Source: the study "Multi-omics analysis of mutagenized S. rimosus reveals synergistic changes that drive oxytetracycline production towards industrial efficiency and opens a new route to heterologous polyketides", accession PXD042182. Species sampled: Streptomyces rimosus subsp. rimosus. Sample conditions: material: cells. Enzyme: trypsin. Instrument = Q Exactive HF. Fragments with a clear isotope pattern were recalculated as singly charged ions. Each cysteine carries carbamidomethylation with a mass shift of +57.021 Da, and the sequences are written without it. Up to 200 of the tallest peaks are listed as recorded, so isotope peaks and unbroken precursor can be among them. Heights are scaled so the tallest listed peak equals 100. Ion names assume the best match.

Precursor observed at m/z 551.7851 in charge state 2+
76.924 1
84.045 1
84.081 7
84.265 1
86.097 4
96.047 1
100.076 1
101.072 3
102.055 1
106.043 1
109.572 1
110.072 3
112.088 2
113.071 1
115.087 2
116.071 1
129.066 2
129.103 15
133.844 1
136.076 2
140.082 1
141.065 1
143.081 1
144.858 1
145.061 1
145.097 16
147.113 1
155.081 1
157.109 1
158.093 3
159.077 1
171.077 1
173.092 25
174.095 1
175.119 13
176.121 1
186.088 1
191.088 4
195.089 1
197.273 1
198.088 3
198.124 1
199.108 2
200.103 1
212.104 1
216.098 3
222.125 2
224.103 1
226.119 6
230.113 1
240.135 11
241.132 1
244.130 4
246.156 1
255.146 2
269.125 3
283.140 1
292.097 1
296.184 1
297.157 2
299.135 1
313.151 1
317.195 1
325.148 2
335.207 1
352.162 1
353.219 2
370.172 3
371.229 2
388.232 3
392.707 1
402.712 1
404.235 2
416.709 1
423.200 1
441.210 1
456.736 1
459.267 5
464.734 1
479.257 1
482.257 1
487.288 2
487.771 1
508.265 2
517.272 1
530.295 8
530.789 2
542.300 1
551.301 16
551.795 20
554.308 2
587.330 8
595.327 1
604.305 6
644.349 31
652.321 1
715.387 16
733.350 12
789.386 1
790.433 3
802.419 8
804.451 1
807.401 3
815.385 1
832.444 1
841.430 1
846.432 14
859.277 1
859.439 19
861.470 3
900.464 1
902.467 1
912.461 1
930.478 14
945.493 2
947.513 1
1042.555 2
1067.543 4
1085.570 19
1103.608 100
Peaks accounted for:
175.119: y1
246.156: y2
317.195: y3
388.232: y4
459.267: y5
587.330: y7
644.349: y8
715.387: y9
802.419: y10
859.439: y11
930.478: y12
173.092: b2
244.130: b3
157.109: y1-H2O
158.093: y1-NH3
392.707: y10-H2O^2
841.430: y11-H2O
912.461: y12-H2O
456.736: y12-H2O^2
155.081: b2-H2O
226.119: b3-H2O
283.140: b4-H2O
370.172: b5-H2O
441.210: b6-H2O
145.097: a2
101.072: int. AG-CO
115.087: int. AA-CO
129.066: int. AG
141.065: int. SA-H2O
143.081: int. AA
145.061: int. GS
159.077: int. SA
186.088: int. AGG
198.088: int. AGS-H2O
200.103: int. AAG
216.098: int. AGS
112.088: Imm-R-NH3
174.095: b2 iso1
176.121: y1 iso1
Call: TAAGSAGGAAAAAR (0.99)
Cleavages seen: 11 of 13 | Source protein: Phenolphthiocerol synthesis polyketide synthase type I Pks15/1 (SRIMR7_01755, A0ABY3YSW9) | Order taken from the database: T1-A2, G8-A9